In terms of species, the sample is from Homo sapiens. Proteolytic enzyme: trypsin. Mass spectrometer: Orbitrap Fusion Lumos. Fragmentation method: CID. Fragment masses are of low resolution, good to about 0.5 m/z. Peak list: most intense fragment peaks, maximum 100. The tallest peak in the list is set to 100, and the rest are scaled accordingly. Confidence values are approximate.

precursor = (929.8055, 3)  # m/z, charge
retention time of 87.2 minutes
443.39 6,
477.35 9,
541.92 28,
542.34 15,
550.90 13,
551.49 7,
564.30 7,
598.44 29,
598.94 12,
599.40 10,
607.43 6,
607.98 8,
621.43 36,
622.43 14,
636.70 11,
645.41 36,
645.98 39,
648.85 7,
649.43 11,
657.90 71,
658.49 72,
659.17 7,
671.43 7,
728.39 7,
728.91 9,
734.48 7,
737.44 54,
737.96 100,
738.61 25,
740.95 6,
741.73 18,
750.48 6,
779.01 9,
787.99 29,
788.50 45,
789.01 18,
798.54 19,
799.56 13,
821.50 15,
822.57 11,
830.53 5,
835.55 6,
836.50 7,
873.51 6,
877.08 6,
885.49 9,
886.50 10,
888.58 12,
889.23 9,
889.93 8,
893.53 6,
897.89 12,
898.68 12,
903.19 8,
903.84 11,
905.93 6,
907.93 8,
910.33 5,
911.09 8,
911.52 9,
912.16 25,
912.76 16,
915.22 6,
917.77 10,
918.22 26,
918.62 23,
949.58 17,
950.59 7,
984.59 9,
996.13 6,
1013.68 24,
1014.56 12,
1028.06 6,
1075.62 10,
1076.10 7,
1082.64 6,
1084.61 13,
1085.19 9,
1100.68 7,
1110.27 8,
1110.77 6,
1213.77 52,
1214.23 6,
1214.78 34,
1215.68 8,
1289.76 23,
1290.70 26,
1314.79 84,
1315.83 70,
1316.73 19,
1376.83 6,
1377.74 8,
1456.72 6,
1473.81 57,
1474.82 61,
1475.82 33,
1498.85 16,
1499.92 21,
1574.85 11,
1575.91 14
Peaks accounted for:
477.35 y4
564.30 y5 +S
621.43 y6 +G
734.48 y7 +L
821.50 y8 +S
949.58 y9 +Q
1289.76 y12 +PGW
645.41 y12++
1376.83 y13 +S
1473.81 y14 +P
737.44 y14++
1574.85 y15 +T
787.99 y15++
885.49 b5
1013.68 b6 +Q
1100.68 b7 +S
1213.77 b8 +L
1314.79 b9 +T
1498.85 b11 +PS
779.01 y15-H2O++
835.55 y16-H2O++
1082.64 b7-H2O
740.95 b11-H2O++
911.09 b14-H2O++
798.54 b4 or b12++
622.43 y6 isotope
950.59 y9 isotope
1014.56 b6 isotope
1315.83 b9 isotope
1474.82 y14 isotope
1575.91 y15 isotope
Top hit: [+304.2071]-FFAQSQSLTPSPGWQSLGSSQSR, very strong
Precursor mass error: -0.1 ppm
Intensity explained: 40%
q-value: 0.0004
From protein: Trinucleotide repeat-containing gene 6A protein (TNRC6A, Q8NDV7)
Observed mass: 2786.395 Da
Order not shown by the fragments: F1-S5, P12-W14, S20-R23